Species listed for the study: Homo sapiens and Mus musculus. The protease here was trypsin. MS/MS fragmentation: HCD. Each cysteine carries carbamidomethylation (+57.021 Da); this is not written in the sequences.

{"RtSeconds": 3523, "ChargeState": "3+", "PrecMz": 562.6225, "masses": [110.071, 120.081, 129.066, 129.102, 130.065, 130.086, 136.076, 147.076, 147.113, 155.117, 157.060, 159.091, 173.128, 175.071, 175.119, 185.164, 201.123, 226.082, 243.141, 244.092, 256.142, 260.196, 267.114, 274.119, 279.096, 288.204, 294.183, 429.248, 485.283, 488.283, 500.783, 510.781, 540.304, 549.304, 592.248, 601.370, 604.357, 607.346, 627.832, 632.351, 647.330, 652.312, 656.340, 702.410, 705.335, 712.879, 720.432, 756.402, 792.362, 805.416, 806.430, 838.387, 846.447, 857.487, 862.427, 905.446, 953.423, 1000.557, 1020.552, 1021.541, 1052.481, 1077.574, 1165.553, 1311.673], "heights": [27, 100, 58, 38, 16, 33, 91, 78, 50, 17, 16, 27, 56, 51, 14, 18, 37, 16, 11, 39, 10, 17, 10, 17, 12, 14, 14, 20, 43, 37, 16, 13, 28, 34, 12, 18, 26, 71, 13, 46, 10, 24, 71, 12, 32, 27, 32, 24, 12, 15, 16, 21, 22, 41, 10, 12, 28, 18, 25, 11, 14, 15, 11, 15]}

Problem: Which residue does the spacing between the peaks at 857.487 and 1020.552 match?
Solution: The distance between the peaks is 163.065, which fits the residue mass of tyrosine (Y), 163.063.

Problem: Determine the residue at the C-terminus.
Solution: Lysine, K.

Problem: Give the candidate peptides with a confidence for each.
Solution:
- SSSLGSFYHLPSYLK	secure

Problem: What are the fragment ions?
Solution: immonium H 110.071; immonium F 120.081; y1-H2O 129.102; y1-NH3 130.086; immonium Y 136.076; a2 147.076; y1 147.113; b2-H2O 157.060; SL-CO internal 173.128; b2 175.071; SL internal 201.123; b3-H2O 244.092; y2 260.196; y7^2 429.248; y8^2 510.781; y5 607.346; y10^2 627.832; y11-H2O^2 647.330; y11^2 656.340; y12^2 712.879; y6 720.432; y13^2 756.402; y7 857.487; y8 1020.552; y11 1311.673

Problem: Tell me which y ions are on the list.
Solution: y1, y2, y5, y6, y7, y8, y10, y11, y12 and y13.

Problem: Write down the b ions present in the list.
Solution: b2.

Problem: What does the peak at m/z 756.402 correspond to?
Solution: For m/z 756.402, the assignment is y13^2: the last 13 residues (SLGSFYHLPSYLK), charge 2+.